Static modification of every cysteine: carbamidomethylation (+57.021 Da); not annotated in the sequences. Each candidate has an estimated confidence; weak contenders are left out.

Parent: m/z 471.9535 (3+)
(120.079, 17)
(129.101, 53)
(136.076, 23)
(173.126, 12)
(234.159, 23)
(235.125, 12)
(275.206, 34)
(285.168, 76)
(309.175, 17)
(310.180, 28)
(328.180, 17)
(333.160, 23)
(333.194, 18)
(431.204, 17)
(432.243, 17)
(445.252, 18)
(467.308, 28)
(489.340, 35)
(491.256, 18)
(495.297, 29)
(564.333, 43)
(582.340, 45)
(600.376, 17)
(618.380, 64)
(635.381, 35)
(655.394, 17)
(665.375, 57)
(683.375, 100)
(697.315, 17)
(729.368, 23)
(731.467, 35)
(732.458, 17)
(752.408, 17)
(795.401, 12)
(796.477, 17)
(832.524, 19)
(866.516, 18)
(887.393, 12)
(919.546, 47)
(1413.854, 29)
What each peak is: 275.206 y2+, 489.340 y4+, 618.380 y5+, 731.467 y6+, 832.524 y7+, 919.546 y8+, 285.168 b2+, 495.297 b4+, 582.340 b5+, 683.375 b6+, 796.477 b7+, 129.101 y1-H2O+, 600.376 y5-H2O+, 564.333 b5-H2O+, 665.375 b6-H2O+, 333.194 b6-H2O++, 467.308 a4+, 655.394 a6+
Peptide: RQPISTIETLKK (confidence 0.99)
Chemical formula: C62H112N18O19 | Calculated mass: 1412.8351 Da | Intensity explained: 64% | Bonds covered: 7 of 11 | Precursor neutral mass: 1412.839 Da | Residues whose order the peaks leave open: R1-Q2, P3-I4, T9-L10

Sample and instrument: Organism of origin: Cyprinus carpio. Recorded for this sample: material: skin mucus; treatment: Ichthyophthirius multifiliis exposure by cohabitation; time: 9 days post-exposure; group: exposed 9 days. Protease for the digest: trypsin. Mass spectrometer: TripleTOF 5600.